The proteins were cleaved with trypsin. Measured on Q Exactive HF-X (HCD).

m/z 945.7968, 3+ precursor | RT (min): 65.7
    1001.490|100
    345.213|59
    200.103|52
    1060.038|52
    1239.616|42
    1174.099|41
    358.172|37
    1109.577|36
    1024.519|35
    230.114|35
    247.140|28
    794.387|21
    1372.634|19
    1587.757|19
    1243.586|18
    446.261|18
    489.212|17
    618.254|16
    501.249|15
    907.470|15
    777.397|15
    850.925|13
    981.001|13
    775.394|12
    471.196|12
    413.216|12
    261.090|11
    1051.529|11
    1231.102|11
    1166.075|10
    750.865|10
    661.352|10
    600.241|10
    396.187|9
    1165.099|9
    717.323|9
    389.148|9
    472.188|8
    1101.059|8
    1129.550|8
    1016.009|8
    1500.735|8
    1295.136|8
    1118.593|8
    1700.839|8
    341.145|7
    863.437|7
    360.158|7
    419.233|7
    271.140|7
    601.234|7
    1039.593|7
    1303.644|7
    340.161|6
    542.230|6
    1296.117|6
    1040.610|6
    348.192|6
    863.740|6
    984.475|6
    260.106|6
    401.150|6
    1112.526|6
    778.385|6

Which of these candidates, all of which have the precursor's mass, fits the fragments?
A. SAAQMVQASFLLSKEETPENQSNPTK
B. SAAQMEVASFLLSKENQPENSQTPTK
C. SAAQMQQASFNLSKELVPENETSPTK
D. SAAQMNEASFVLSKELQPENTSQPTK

Choose B, SAAQMEVASFLLSKENQPENSQTPTK. Matched fragment ions of the b and y series: 8 for A, 28 for B, 7 for C and 12 for D.

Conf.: secure, 99%
Explained peaks: 200.103: int(AQ), 230.114: b3, 260.106: int(QM), 261.090: int(ME), 271.140: int(AAQ), 340.161: b4-H2O, 341.145: b4-NH3, 345.213: y3, 348.192: int(SFL), 358.172: b4, 360.158: int(MEV), 389.148: int(QME), 446.261: y4, 472.188: b5-NH3, 489.212: b5, 501.249: y9++, 600.241: b6-H2O, 601.234: b6-NH3, 618.254: b6, 661.352: y6, 717.323: b7, 750.865: y13++, 775.394: y7, 794.387: y14++, 850.925: y15++, 907.470: y16++, 981.001: y17++, 1001.490: y9, 1016.009: y18-NH3++, 1024.519: y18++, 1051.529: y19-NH3++, 1060.038: y19++, 1101.059: y20-NH3++, 1109.577: y20++, 1112.526: y10-NH3, 1129.550: y10, 1174.099: y21++, 1231.102: y22-NH3++, 1239.616: y22++, 1243.586: y11, 1295.136: y23-NH3++, 1303.644: y23++, 1372.634: y12, 1500.735: y13, 1587.757: y14, 1700.839: y15